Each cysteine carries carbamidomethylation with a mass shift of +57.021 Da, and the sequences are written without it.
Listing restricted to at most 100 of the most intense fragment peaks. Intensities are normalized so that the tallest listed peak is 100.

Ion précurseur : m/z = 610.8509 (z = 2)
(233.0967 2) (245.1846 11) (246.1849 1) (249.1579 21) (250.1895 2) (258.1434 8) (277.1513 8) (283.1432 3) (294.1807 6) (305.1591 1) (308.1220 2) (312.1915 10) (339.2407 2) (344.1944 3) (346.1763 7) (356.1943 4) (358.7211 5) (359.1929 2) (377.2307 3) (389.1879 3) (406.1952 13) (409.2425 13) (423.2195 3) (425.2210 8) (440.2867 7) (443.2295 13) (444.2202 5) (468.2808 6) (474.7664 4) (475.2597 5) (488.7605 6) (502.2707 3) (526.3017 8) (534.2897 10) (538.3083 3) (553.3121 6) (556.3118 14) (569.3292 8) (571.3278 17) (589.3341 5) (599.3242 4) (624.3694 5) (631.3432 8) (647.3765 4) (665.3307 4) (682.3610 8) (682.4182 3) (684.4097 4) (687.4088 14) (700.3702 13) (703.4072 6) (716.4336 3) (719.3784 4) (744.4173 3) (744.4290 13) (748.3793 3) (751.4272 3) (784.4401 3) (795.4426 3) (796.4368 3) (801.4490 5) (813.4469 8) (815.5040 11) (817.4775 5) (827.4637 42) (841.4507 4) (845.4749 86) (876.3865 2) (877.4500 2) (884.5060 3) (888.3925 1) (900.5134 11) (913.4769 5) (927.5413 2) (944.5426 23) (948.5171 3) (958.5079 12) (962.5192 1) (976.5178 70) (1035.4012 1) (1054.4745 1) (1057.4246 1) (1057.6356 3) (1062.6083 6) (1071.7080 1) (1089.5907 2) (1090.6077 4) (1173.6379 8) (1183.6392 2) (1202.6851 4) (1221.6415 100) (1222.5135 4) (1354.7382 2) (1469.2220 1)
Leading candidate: YLEKPITMLL
Estimated probability: 99%
PTMs: none
Elemental formula: C58H97N11O15S
Mass error: -1.1 ppm
Explained intensity: 54%
From protein: Dihydrolipoyllysine-residue acetyltransferase component of pyruvate dehydrogenase complex, mitochondrial (DLAT, P10515)
Species: Homo sapiens
Order not shown by the fragments: none
Explained peaks: 845.4749 is b7, 976.5178 is b8, 827.4637 is b7-H2O, 944.5426 is y8, 249.1579 is a2, 687.4088 is y6, 556.3118 is internal PITML, 406.1952 is b3, 744.4290 is b6, 443.2295 is internal PITM, 958.5079 is b8-H2O, 245.1846 is y2, 815.5040 is y7, 534.2897 is b4, 312.1915 is internal PIT, 631.3432 is b5, 258.1434 is internal EK, 277.1513 is b2, 346.1763 is internal ITM, 440.2867 is internal KPIT, 468.2808 is internal LEKP, 294.1807 is internal PIT-H2O, 488.7605 is b8++, 817.4775 is a7, 1057.6356 is y9, 716.4336 is a6, 948.5171 is a8, 339.2407 is internal KPI, 1089.5907 is b9, 233.0967 is internal TM

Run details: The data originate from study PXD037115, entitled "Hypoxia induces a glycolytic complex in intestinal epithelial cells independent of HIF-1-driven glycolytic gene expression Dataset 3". The origin of the sample is Homo sapiens. The sample: strain: Caco-2; material: cells. Peptides were produced with trypsin as the protease. Source instrument: Q Exactive. Charge deconvolution was applied to those fragments whose charge was readable.